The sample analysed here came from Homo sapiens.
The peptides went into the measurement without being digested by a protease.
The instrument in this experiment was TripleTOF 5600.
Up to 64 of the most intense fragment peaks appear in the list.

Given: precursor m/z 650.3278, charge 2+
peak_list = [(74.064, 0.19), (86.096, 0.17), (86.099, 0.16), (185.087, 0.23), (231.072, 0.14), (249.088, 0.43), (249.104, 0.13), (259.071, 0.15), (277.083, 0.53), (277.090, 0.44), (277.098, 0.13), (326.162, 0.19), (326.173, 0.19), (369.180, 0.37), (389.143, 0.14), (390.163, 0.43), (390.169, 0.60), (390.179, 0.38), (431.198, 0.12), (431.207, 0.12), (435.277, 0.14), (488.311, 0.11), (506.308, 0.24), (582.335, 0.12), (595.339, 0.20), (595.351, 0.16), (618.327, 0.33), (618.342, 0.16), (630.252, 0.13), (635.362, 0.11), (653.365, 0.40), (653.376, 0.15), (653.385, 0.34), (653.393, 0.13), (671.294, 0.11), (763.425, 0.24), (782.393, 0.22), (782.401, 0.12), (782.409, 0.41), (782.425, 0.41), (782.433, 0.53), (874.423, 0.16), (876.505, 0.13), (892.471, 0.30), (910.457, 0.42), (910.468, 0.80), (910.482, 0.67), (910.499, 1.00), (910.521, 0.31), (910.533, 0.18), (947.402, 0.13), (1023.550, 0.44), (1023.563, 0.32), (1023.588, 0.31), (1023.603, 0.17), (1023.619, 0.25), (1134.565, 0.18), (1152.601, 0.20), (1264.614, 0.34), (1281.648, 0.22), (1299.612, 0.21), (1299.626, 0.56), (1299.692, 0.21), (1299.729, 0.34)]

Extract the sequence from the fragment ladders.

Precursor record: m/z 650.3278 | charge 2+ | neutral mass 1298.641 Da.

y ladder from the C-terminus, baseline water + proton = 19.018:
y? 435.277: +416.259 = a gap, not read here
y? 582.335: +147.058 = F
y? 653.376: +71.041 = A
y? 782.425: +129.049 = E
y? 910.482: +128.057 = Q
y? 1023.563: +113.081 = L/I
y? 1152.601: +129.038 = E
From the last y ion up to MH+: 147.05 = M(+15.99)

b series | from N-terminus | start H+ (1.007):
b2 277.083: +276.076 = a mass that would fit E + M(+15.99)
b3 390.169: +113.086 = L/I
b? 1134.565: +744.396 = a gap, not read here
Final b -> MH+ less water: 147.07 = F

Across the two ladders, b 1134.565 to the complement of y 435.277: 269.19 = a mass that would fit L/I + R

Sequence with mass gaps: M[Oxidation]ELQEAF[gap 269.19]F. Leu and Ile weigh the same, so both are written L.

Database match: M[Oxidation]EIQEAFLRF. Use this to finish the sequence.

The gap of 269.19 is LR, calculated 269.185.
Whole peptide: calculated 1298.633 Da, measured 1298.641.

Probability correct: 0.99
Annotated peaks: imm L/I at 86.096; a(2) at 249.088; b(2)-H2O at 259.071; b(2) at 277.083; b(3)-CH4SO at 326.173; b(3) at 390.169; y(3) at 435.277; y(4) at 582.335; prec-CH4SO^2 at 618.327; b(5)-NH3 at 630.252; y(5) at 653.376; y(6) at 782.425; y(7)-H2O at 892.471; y(7) at 910.482; y(8) at 1023.563; b(9) at 1134.565; y(9) at 1152.601